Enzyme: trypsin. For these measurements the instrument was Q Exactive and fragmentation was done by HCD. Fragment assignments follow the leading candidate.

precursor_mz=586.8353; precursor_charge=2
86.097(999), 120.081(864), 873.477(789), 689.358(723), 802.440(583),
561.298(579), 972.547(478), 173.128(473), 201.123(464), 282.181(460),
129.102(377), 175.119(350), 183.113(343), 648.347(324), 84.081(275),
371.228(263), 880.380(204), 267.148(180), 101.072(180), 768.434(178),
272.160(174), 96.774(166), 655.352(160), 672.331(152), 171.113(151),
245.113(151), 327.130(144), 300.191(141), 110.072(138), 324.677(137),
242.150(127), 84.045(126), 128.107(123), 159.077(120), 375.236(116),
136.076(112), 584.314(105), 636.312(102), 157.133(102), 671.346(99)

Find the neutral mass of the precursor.
In daltons, 1171.656, from (m/z − 1.00728) × 2.

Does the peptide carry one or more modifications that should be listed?
Nope.

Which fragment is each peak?
175.119 y(1); 375.236 y(3); 561.298 y(5); 689.358 y(6); 802.440 y(7); 873.477 y(8); 972.547 y(9); 201.123 b(2); 300.191 b(3); 371.228 b(4); 671.346 y(6)-H2O; 672.331 y(6)-NH3; 183.113 b(2)-H2O; 282.181 b(3)-H2O; 173.128 a(2); 171.113 int. VA; 242.150 int. IQ; 272.160 int. TVA; 84.045 imm E-H2O; 86.097 imm L/I; 101.072 imm Q

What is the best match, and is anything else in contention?
VTVAIQGESLR (99%)

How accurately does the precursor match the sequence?
Expected m/z 586.8353; deviation 0.0 ppm.

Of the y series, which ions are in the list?
y1, y3, y5, y6, y7, y8 and y9.

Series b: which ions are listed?
b2, b3 and b4.

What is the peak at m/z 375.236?
mz=375.236; ion=y(3); description=the last 3 residues (SLR), charge 1+